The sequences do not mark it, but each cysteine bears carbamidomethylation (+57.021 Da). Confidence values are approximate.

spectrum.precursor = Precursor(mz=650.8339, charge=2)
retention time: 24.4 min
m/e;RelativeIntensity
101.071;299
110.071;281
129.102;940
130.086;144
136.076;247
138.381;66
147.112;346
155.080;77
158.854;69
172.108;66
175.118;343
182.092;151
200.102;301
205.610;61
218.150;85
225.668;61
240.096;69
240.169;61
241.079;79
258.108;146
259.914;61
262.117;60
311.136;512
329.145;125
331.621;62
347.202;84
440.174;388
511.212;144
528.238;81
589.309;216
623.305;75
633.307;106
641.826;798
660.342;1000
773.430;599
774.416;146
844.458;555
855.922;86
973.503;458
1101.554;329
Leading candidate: QAQEAIANQATR - almost certain
Formula: C52H89N19O20 | Theoretical neutral mass: 1299.6531 Da | Precursor mass error: +0.1 ppm | Cleavages seen: 8 of 11 | Neutral mass: 1299.653 Da
Annotated peaks: [(660.342, "y6"), (641.826, "p-H2O 2+"), (773.430, "y7"), (844.458, "y8"), (311.136, "b3-NH3"), (973.503, "y9"), (440.174, "b4-NH3"), (175.118, "y1"), (1101.554, "y10"), (200.102, "b2"), (101.071, "a1"), (589.309, "y5"), (182.092, "b2-H2O"), (258.108, "internal QE"), (511.212, "b5-NH3"), (329.145, "internal AQE"), (347.202, "y3"), (528.238, "b5"), (623.305, "b6-H2O"), (240.096, "internal QE-H2O"), (172.108, "a2")]

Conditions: Enzyme: trypsin.